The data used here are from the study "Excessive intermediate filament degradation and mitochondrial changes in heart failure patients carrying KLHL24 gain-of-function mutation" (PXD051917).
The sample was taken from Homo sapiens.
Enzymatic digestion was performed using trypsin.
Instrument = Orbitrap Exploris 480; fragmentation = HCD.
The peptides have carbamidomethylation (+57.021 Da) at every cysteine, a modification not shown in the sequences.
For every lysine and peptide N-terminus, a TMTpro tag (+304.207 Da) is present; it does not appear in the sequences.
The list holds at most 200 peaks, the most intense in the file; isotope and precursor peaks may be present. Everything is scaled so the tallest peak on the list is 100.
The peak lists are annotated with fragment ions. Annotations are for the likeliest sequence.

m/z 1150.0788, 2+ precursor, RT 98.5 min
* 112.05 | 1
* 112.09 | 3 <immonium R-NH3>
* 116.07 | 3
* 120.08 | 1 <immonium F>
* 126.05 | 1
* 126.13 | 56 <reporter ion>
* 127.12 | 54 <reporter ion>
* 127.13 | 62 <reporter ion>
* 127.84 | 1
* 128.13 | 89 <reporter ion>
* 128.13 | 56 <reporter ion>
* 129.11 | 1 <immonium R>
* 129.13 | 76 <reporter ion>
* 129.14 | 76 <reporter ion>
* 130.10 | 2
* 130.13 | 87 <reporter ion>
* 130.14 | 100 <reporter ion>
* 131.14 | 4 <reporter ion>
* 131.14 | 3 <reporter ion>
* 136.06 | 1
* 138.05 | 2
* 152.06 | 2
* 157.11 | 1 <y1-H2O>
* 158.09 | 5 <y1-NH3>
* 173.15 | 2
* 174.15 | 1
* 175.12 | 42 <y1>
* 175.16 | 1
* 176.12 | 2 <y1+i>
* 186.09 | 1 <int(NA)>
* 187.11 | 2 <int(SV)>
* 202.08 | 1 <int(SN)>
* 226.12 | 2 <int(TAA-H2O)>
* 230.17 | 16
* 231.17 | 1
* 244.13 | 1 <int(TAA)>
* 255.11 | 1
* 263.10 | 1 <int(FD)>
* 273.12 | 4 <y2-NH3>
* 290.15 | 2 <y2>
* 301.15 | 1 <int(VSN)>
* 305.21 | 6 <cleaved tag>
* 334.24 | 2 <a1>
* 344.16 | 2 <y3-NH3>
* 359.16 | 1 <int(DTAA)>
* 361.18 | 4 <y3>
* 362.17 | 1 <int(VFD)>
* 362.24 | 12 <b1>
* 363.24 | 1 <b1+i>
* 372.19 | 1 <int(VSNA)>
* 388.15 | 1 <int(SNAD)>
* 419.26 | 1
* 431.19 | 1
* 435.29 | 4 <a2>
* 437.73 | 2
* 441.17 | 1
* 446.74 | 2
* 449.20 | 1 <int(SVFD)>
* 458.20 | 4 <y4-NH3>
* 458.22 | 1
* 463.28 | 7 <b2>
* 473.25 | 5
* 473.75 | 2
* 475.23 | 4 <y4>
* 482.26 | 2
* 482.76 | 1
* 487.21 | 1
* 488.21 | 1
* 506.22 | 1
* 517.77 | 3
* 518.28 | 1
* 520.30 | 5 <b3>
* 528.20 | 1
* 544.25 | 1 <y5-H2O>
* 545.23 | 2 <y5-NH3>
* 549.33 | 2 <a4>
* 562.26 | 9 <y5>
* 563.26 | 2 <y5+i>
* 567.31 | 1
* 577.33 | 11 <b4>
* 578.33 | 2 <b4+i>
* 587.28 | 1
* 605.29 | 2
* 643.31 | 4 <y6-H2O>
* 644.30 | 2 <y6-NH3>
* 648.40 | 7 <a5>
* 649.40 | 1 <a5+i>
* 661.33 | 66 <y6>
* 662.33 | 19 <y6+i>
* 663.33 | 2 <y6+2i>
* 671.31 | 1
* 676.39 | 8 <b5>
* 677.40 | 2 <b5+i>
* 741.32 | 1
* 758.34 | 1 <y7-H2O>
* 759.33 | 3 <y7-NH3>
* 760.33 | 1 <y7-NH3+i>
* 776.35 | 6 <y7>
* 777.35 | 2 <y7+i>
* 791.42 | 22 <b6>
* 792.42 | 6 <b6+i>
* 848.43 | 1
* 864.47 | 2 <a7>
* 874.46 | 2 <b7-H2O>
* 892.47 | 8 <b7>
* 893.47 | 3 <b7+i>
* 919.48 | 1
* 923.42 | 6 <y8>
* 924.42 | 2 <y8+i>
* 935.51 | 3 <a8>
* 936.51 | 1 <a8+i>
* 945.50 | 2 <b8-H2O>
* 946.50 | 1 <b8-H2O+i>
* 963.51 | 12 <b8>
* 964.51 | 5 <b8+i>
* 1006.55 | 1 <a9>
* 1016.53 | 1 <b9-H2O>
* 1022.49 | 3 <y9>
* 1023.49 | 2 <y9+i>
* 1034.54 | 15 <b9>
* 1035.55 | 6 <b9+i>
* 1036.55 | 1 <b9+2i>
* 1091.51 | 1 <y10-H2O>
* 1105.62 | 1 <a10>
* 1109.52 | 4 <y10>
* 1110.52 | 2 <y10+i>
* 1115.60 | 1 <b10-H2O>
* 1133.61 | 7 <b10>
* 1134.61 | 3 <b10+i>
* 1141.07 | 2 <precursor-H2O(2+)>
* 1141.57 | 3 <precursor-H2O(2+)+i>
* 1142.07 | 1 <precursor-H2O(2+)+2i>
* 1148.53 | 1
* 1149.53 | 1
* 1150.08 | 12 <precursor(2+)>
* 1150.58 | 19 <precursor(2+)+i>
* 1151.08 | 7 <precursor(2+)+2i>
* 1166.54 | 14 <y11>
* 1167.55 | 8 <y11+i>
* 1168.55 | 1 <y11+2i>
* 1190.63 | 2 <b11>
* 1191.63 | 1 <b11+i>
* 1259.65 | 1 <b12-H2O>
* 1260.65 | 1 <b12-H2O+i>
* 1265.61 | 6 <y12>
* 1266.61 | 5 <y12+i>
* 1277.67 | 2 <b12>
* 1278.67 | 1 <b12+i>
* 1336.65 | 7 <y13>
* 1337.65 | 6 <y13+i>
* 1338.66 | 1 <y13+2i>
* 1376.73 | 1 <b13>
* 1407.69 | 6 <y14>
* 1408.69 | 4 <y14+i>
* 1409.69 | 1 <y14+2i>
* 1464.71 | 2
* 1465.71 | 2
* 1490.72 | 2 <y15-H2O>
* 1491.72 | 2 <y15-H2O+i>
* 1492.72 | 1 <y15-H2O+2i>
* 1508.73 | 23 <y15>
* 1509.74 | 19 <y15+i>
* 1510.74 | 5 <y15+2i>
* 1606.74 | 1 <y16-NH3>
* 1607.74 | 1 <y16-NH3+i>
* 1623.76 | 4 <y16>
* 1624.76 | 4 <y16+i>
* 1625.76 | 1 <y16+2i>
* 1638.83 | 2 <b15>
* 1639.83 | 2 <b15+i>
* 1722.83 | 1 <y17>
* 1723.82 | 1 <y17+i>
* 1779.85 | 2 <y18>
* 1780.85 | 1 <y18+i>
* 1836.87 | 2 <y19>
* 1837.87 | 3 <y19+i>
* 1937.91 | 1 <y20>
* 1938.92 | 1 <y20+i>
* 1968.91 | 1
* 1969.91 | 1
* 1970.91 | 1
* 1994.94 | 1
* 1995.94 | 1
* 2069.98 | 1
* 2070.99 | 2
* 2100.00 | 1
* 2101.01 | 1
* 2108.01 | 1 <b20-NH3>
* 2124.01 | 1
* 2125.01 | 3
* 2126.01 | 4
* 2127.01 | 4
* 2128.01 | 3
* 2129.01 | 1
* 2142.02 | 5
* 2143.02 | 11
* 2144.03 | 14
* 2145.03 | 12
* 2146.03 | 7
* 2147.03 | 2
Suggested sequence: GTGGVDTAAVGSVFDVSNADR (high)
Modified residues: only the fixed ones
Monoisotopic mass: 2298.1413 Da
Bonds covered: 20 of 20
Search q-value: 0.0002
Protein match: Creatine kinase M-type (CKM, P06732)
Protein positions: 321-341
Protein's organism: Homo sapiens
Observed mass: 2298.143 Da
Stretches of unproven order: none